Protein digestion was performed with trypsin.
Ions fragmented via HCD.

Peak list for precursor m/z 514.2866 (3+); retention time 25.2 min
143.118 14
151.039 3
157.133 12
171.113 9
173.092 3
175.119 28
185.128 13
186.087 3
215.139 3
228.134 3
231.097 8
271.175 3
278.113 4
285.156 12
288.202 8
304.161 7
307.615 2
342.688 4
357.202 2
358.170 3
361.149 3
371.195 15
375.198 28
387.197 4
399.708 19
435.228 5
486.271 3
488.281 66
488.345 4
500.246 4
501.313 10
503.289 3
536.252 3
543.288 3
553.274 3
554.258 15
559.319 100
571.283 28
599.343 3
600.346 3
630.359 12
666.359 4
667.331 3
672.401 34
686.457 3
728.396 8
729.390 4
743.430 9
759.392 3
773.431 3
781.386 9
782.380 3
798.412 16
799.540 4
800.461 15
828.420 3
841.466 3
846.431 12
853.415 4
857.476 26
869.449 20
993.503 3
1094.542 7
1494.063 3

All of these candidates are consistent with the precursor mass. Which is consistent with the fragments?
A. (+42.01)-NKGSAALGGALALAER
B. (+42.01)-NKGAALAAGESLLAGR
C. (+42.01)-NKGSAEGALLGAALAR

A, sequence (+42.01)-NKGSAALGGALALAER. A count of matched b and y ions gives 18 for A, 3 for B and 5 for C.

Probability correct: 99%
Fragment matches: [(143.118, "int(LG-CO)"), (157.133, "int(AL-CO)"), (171.113, "int(LG)"), (175.119, "y1"), (185.128, "int(AL)"), (186.087, "int(GGA)"), (228.134, "int(LGG)"), (285.156, "b2"), (304.161, "y2"), (342.688, "b7²⁺"), (358.170, "y3-NH3"), (371.195, "b8²⁺"), (375.198, "y3"), (399.708, "b9²⁺"), (435.228, "b10²⁺"), (488.281, "y4"), (500.246, "b5"), (543.288, "a6"), (553.274, "b6-H2O"), (554.258, "b6-NH3"), (559.319, "y5"), (571.283, "b6"), (600.346, "y13²⁺"), (666.359, "b7-H2O"), (672.401, "y6"), (781.386, "b9-NH3"), (798.412, "b9"), (800.461, "y8"), (857.476, "y9"), (869.449, "b10")]